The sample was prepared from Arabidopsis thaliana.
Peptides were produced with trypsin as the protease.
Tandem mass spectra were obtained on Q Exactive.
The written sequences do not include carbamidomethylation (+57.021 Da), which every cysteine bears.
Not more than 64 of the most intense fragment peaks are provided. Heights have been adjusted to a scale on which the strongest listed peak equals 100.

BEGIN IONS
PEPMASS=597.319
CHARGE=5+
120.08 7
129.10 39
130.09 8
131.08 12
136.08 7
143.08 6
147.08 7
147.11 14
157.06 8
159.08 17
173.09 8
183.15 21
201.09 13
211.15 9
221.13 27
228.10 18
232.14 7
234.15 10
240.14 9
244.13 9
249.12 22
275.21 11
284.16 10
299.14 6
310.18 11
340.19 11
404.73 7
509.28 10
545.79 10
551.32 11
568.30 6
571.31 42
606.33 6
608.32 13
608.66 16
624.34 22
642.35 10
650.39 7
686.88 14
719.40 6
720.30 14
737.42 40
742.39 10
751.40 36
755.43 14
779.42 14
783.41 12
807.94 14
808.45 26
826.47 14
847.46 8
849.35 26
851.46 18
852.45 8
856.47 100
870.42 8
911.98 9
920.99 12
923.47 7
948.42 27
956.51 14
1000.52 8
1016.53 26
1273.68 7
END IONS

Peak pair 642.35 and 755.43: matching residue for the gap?
gap=113.08; residue=leucine or isoleucine (L/I); residue mass=113.08

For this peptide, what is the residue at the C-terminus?
Lysine [K].

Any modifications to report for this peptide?
Modifications to report: none.

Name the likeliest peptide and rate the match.
1. ESVKPTIAASSAEPIEVEKPKEEEEKK: 0.99

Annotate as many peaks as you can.
129.10 y1-H2O
130.09 y1-NH3
131.08 int AS-CO
143.08 int AA
147.11 y1
159.08 int AS
173.09 int AE-CO
183.15 int PI-CO
201.09 int AE
211.15 int PI
275.21 y2
340.19 int EPI
404.73 b8-H2O 2+
568.30 int PIEVE
571.31 y14 3+
624.34 b6-H2O
642.35 b6
686.88 y11 2+
737.42 b7-H2O
742.39 y12-H2O 2+
751.40 y12 2+
755.43 b7
807.94 y13 2+
826.47 b8
847.46 y14-H2O 2+
856.47 y14 2+
911.98 y15-H2O 2+
920.99 y15 2+
956.51 y16 2+
1016.53 y8
1273.68 y10

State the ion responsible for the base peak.
The peak at m/z 856.47 is assigned to y14 2+, which represents the last 14 residues (PIEVEKPKEEEEKK), charge 2+.

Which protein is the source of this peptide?
Protein BOBBER 1 (BOB1, Q9LV09), residues 103 to 129.

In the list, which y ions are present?
y1, y2, y8, y10, y11, y12, y13, y14, y15 and y16.